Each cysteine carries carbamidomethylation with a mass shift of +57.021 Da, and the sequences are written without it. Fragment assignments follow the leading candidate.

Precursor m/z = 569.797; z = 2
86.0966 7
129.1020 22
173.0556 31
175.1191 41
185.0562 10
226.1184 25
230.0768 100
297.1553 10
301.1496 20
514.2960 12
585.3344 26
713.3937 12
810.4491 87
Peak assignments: y1 +R 175.1191, y4 +PLE 514.2960, y5 +A 585.3344, y6 +Q 713.3937, y7 +P 810.4491, b2 +DG 173.0556, b3 +G 230.0768, int(PQ) 226.1184, int(PQA) 297.1553, imm L/I 86.0966
Top candidate: DGGVPQAPLER [0.99]
Bonds covered: 7 of 10 | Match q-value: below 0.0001 | Precursor neutral mass: 1137.579 Da | Order not shown by the fragments: D1-G2, P8-E10

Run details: The biological material was derived from Microbacterium sp. LEw-1055. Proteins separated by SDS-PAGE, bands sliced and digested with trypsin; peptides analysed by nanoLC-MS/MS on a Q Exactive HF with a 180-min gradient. Sample details: strain: Viu22. The protein sample was treated with trypsin for digestion. These spectra were measured on Q Exactive HF.